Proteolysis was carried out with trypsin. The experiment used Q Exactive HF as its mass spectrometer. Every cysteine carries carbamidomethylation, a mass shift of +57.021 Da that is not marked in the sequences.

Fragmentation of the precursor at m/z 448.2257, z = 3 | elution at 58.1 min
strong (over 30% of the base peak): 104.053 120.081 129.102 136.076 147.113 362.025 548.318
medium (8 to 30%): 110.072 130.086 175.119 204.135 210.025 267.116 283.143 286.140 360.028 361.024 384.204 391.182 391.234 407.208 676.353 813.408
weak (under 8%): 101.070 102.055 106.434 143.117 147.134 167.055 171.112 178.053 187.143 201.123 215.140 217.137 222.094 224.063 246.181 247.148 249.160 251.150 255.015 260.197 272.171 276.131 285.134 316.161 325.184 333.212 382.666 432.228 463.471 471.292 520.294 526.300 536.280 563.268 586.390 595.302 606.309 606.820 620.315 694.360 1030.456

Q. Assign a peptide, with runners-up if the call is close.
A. MGDLLHLDDSVK - near certain, 99%

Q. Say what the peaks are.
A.
- immonium M, 104.05
- immonium H, 110.07
- y1-18, 129.10
- y1-17, 130.09
- y1, 147.11
- y2, 246.18
- int(GDL), 286.14
- y3, 333.21
- y7^2, 407.21
- y9^2, 520.29
- y5, 563.27
- y11^2, 606.31
- y6, 676.35
- y7, 813.41